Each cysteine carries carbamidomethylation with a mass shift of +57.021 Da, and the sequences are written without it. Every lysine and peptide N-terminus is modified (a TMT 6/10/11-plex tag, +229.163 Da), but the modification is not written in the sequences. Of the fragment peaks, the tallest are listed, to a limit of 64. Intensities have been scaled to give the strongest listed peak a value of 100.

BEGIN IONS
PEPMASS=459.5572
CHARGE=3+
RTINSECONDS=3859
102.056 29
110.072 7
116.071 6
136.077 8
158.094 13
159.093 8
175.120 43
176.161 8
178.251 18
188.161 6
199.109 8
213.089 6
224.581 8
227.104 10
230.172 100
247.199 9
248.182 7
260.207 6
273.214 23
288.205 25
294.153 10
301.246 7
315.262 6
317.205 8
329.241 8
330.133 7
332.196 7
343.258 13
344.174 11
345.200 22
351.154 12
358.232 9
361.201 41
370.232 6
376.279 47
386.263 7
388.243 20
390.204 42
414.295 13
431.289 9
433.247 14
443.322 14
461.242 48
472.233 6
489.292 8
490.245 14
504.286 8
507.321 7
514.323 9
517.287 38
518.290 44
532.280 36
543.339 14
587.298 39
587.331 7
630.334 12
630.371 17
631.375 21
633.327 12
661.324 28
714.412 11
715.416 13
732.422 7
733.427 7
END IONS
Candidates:
  CAAEEPEWR 0.99
Precursor error: +7.6 ppm
Explained intensity: 47%
Bonds covered: 8 of 8
Source protein: Oligopeptide/dipeptide ABC transporter, ATPase subunit (Dhaf_3017, B8FZX9)
Precursor neutral mass: 1375.650 Da
Order not shown by the fragments: none
Matched peaks:
ion	m/z
imm E	102.056
y1-17	158.094
imm W	159.093
y1	175.120
tag ion	230.172
y4(2+)	294.153
int AEE	330.133
y2-17	344.174
y2	361.201
b1	390.204
a2	433.247
b2	461.242
y3-18	472.233
y3	490.245
a3	504.286
b3	532.280
y4	587.298
a4	633.327
b4	661.324

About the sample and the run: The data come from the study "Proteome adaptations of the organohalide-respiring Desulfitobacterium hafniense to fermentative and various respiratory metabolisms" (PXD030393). The origin of the sample is Desulfitobacterium hafniense DCB-2. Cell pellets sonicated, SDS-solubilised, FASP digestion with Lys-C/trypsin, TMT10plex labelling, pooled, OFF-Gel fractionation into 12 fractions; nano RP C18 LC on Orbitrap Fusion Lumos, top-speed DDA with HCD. Sample conditions: strain: DCB-2; material: cells; extract: OFF-Gel peptide fraction; fraction: 01. The peptides result from digestion with trypsin. MS/MS on Orbitrap Fusion Lumos, fragmentation by HCD.